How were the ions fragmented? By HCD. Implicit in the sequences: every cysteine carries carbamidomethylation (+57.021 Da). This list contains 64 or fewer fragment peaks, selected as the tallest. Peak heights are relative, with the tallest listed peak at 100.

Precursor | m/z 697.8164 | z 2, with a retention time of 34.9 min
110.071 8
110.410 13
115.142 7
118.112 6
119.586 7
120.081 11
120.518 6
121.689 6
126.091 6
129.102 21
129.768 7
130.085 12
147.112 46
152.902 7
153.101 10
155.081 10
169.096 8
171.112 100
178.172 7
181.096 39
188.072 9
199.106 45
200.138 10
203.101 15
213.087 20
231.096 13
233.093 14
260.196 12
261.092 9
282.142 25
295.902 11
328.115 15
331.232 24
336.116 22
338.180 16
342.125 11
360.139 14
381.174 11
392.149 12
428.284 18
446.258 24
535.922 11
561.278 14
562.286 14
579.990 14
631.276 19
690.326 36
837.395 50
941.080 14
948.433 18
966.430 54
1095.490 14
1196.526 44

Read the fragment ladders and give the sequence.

Neutral precursor mass: 1393.618 Da, from m/z 697.8164 at charge 2+.

Beginning at water plus a proton (19.018), read the y ions from the C-terminus:
y1 147.112: +128.094 = K
y2 260.196: +113.084 = L/I
y3 331.232: +71.036 = A
y4 446.258: +115.026 = D
y5 561.278: +115.020 = D
y6 690.326: +129.048 = E
y7 837.395: +147.069 = F
y8 966.430: +129.035 = E
y10 1196.526: +230.096 = a gap that fits E + T, or M + V (order open)
From the final y ion to the whole peptide (MH+): 198.10 = a gap that fits P + T (order open)

From these steps alone: <198.10><230.096>EFEDDALK. Mass does not tell L from I, so L stands for either.

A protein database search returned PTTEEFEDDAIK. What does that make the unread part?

Gap 198.10 -> PT (198.100)
Gap 230.096 -> TE (230.090)
Peptide mass: 1393.625 Da (calculated).

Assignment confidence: 0.99
Ions assigned: {"immonium F": 120.08, "y1-H2O": 129.10, "y1-NH3": 130.09, "y1": 147.11, "a2": 171.11, "b2-H2O": 181.10, "b2": 199.11, "int TT": 203.10, "int TE-H2O": 213.09, "int TE": 231.10, "y2": 260.20, "b3-H2O": 282.14, "y3": 331.23, "int TEE-H2O": 342.13, "int TEE": 360.14, "y4": 446.26, "y5": 561.28, "y6": 690.33, "y7": 837.40, "y8-H2O": 948.43, "y8": 966.43, "y10": 1196.53}